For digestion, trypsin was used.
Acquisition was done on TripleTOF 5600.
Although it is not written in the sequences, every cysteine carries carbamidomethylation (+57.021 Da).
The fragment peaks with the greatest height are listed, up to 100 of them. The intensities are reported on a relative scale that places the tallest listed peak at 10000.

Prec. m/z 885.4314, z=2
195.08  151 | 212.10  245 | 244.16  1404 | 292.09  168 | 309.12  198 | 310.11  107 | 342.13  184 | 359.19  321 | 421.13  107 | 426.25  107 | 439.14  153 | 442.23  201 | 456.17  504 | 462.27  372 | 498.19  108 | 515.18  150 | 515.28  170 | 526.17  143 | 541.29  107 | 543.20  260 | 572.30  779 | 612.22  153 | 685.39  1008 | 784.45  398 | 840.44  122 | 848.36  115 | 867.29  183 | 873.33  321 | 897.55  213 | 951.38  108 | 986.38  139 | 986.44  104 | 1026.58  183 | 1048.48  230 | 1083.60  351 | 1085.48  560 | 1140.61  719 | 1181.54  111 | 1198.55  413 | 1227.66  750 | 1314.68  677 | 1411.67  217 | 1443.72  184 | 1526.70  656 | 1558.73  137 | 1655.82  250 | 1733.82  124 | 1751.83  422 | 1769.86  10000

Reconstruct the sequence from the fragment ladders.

For the precursor at m/z 885.4314 in charge state 2+, the neutral mass is 1768.848 Da.

y fragments, read from the C-terminus, starting with one water and one proton (19.018):
y2 244.16: +225.14 = a mass that would fit K + P
y3 359.19: +115.03 = D
y ion 515.28: +156.09 = a mass that would fit R, or G + V
y ion 572.30: +57.02 = G
y ion 685.39: +113.09 = L/I
y ion 784.45: +99.06 = V
y ion 897.55: +113.10 = L/I
y ion 1026.58: +129.03 = E
y ion 1083.60: +57.02 = G
y ion 1140.61: +57.01 = G
y ion 1314.68: +174.07 = possibly S + S
y ion 1443.72: +129.04 = E
y ion 1558.73: +115.01 = D
The gap from the last y ion to the whole peptide (MH+) is 211.13, which corresponds to an unassigned stretch

b-ion ladder, read starting at the N-terminus, from a single proton (1.007):
b2 212.10: +211.09 = a mass that would fit N + P
b4 456.17: +244.07 = a mass that would fit D + E, or M(+15.99) + P
b5 543.20: +87.03 = S
b ion 873.33: +330.13 = an unassigned stretch
b ion 1085.48: +212.15 = a mass that would fit L/I + V
b ion 1198.55: +113.07 = L/I
b ion 1411.67: +213.12 = a mass that would fit G + R, or N + V
b ion 1526.70: +115.03 = D
Mass difference, last b ion to MH+ minus H2O: 225.14 = a mass that would fit K + P

From b 543.20, y 1140.61 and the neutral mass: 87.05 = S

Together the steps give <211.09>DESSGGELVLG<156.09>D<225.14>, with each open stretch written as its mass. Read L as L or I.

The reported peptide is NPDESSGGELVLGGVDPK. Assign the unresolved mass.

211.09 = NP (calculated 211.096)
156.09 = GV (calculated 156.090)
225.14 = PK (calculated 225.148)
The peptide's calculated mass is 1768.848 Da.

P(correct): 99%
Assigned peaks:
244.16,y(2)
359.19,y(3)
515.28,y(5)
572.30,y(6)
685.39,y(7)
784.45,y(8)
897.55,y(9)
1026.58,y(10)
1083.60,y(11)
1140.61,y(12)
1227.66,y(13)
1314.68,y(14)
1443.72,y(15)
1558.73,y(16)
1655.82,y(17)
212.10,b(2)
456.17,b(4)
543.20,b(5)
873.33,b(9)
1085.48,b(11)
1198.55,b(12)
1411.67,b(15)
1526.70,b(16)
195.08,b(2)-17
309.12,b(3)-18
310.11,b(3)-17
439.14,b(4)-17
526.17,b(5)-17
612.22,b(6)-18
1181.54,b(12)-17
1769.86,p